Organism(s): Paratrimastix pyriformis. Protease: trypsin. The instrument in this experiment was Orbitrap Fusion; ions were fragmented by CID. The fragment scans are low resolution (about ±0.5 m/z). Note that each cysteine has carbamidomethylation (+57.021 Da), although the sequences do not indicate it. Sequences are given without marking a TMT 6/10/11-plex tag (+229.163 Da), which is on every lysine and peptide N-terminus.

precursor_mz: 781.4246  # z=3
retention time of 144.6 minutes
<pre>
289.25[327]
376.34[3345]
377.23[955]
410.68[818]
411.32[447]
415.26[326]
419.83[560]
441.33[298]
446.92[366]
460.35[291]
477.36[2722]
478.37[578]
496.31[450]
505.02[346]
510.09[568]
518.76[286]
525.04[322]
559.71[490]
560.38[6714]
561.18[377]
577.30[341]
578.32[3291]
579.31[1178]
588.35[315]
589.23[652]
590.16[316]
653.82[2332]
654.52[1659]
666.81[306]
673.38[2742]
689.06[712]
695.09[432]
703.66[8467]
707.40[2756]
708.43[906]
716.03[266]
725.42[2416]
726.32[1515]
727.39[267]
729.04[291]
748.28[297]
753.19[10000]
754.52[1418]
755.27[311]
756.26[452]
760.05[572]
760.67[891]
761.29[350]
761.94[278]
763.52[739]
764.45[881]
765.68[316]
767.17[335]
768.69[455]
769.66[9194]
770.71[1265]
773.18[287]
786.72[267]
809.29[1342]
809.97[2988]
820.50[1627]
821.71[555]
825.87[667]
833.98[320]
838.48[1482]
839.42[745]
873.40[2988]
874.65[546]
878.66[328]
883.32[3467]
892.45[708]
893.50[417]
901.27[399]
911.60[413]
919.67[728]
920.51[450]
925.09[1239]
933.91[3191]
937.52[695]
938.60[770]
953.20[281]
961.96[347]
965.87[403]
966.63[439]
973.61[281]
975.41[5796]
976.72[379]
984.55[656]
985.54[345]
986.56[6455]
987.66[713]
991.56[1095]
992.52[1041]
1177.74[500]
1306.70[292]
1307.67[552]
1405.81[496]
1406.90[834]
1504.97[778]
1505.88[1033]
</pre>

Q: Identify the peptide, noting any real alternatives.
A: FESGIEVGEEVVLM(ox)TTK
Certainty: confident

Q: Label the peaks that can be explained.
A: 376.34 y1 | 477.36 y2 | 560.38 y3-H2O | 561.18 y3-H2O iso1 | 578.32 y3 | 579.31 y3 iso1 | 653.82 b10^2 | 703.66 b11^2 | 707.40 y4-H2O | 725.42 y4 | 753.19 b12^2 | 763.52 b5 | 809.29 b13^2 | 820.50 y5-H2O | 838.48 y5 | 839.42 y5 iso1 | 883.32 b14^2 | 892.45 b6 | 893.50 b6 iso1 | 933.91 b15^2 | 937.52 y6 | 973.61 b7-H2O | 991.56 b7 | 1177.74 b9 | 1306.70 b10 | 1405.81 b11